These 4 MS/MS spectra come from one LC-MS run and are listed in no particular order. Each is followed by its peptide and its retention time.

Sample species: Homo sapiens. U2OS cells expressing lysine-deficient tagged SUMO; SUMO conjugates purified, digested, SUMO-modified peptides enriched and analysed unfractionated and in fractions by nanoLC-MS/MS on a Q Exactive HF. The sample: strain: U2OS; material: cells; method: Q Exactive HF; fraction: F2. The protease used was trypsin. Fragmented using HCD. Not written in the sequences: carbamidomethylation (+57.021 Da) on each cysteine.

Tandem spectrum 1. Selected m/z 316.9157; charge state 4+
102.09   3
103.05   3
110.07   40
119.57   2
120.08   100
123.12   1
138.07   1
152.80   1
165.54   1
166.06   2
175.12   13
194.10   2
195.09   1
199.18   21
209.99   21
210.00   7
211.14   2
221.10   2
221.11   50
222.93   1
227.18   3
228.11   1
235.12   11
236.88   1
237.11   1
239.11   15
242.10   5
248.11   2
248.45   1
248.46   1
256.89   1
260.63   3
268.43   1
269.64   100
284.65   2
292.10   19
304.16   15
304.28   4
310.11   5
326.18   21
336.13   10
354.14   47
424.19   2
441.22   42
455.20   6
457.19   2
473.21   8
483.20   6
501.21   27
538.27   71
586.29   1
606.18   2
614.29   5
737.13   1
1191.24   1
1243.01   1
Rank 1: HTDFLLPHER
Estimated confidence: 0.99
Annotation:
110.07  H immonium
120.08  F immonium
175.12  y1
199.18  LL-CO internal
211.14  LP internal
221.10  b2-H2O
221.11  y3²⁺
227.18  LL internal
235.12  PH internal
239.11  b2
242.10  b4-H2O²⁺
260.63  y4-H2O²⁺
269.64  y4²⁺
304.16  y2
326.18  y5²⁺
336.13  b3-H2O
354.14  b3
424.19  y3-NH3
441.22  y3
473.21  a4
483.20  b4-H2O
501.21  b4
538.27  y4
614.29  b5
RT (min): 30.2

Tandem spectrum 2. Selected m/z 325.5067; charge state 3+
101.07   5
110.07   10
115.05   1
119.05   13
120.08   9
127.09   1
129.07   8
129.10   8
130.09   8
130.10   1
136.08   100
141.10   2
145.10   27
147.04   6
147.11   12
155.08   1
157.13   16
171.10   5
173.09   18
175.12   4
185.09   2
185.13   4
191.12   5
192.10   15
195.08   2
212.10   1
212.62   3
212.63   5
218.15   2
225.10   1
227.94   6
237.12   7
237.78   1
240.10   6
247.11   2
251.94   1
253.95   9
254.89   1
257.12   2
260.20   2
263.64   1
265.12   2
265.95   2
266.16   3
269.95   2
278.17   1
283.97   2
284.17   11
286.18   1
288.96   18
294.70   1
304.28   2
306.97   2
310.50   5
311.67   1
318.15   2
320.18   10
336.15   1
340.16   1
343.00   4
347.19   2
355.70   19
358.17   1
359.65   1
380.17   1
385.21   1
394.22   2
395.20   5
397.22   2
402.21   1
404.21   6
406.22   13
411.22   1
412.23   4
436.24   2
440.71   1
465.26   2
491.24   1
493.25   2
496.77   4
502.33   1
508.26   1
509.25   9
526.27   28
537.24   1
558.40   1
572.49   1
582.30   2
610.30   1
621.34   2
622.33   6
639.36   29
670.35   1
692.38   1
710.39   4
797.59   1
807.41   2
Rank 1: YTALNQHK
Estimated confidence: 0.99
Annotation:
101.07  Q immonium
110.07  H immonium
129.10  y1-H2O
130.09  y1-NH3
136.08  Y immonium
145.10  TA-CO internal
147.11  y1
155.08  TA-H2O internal
157.13  AL-CO internal
173.09  TA internal
185.13  AL internal
237.12  a2
247.11  b2-H2O
263.64  y4²⁺
265.12  b2
266.16  y2-H2O
284.17  y2
286.18  TAL internal
311.67  y5-NH3²⁺
318.15  b3-H2O
320.18  y5²⁺
336.15  b3
347.19  y6-NH3²⁺
355.70  y6²⁺
380.17  NQH internal
394.22  y3-H2O
395.20  y3-NH3
397.22  y7-H2O²⁺
406.22  y7²⁺
412.23  y3
493.25  LNQH internal
508.26  y4-H2O
509.25  y4-NH3
526.27  y4
622.33  y5-NH3
639.36  y5
710.39  y6
RT (min): 9.1

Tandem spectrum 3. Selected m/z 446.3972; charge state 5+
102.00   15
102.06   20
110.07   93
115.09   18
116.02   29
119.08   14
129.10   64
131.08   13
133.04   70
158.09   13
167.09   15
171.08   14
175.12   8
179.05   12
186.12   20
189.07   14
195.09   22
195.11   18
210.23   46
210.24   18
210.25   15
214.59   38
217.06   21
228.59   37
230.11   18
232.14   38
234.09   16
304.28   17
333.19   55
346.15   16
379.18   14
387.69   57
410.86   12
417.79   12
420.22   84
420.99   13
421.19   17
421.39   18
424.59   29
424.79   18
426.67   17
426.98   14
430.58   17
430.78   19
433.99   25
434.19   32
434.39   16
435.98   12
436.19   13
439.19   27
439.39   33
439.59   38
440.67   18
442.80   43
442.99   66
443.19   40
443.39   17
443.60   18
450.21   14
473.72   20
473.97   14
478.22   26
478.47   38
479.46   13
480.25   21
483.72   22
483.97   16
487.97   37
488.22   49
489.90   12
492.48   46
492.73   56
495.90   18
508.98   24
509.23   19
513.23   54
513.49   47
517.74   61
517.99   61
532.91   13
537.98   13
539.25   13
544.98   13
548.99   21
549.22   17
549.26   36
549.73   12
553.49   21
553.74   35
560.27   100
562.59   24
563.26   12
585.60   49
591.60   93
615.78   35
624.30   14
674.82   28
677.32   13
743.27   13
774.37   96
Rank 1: CTGHSAEHTQCGKPQESTGR
Estimated confidence: 0.99
Annotation:
102.06  E immonium
110.07  H immonium
133.04  a1
158.09  y1-NH3
175.12  y1
228.59  b4²⁺
232.14  y2
234.09  a2
333.19  y3
346.15  CGK internal
379.18  y7-NH3²⁺
387.69  y7²⁺
420.22  y4
439.19  AEHT internal
440.67  b8²⁺
442.80  p-H2O⁵⁺
442.99  p-NH3⁵⁺
443.19  p-NH3⁵⁺ iso1
443.39  p-NH3⁵⁺ iso2
443.60  p-NH3⁵⁺ iso3
450.21  y12³⁺
480.25  y9²⁺
495.90  y13³⁺
549.26  y5
560.27  y10²⁺
562.59  y15³⁺
591.60  y16³⁺
615.78  y11-NH3²⁺
624.30  y11²⁺
674.82  y12²⁺
677.32  y6
743.27  b7
774.37  y7
RT (min): 5.6

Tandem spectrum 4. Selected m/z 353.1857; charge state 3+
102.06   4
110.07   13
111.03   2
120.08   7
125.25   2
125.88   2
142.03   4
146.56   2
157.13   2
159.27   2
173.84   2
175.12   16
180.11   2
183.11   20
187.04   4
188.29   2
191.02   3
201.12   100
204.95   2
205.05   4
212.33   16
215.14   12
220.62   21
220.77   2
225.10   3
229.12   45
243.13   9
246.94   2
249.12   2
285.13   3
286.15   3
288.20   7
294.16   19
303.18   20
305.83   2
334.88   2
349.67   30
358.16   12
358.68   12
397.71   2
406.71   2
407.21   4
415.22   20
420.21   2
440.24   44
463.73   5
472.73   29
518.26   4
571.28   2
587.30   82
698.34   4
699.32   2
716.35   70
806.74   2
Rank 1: LDLEFHQR
Estimated confidence: 0.99
Annotation:
102.06  E immonium
110.07  H immonium
120.08  F immonium
175.12  y1
201.12  a2
215.14  LE-CO internal
220.62  y3²⁺
229.12  b2
243.13  LE internal
285.13  FH internal
286.15  y2-NH3
294.16  y4²⁺
303.18  y2
349.67  y5-H2O²⁺
358.16  DLE internal
358.68  y5²⁺
406.71  y6-NH3²⁺
415.22  y6²⁺
440.24  y3
463.73  y7-H2O²⁺
472.73  y7²⁺
587.30  y4
698.34  y5-H2O
699.32  y5-NH3
716.35  y5
RT (min): 34.2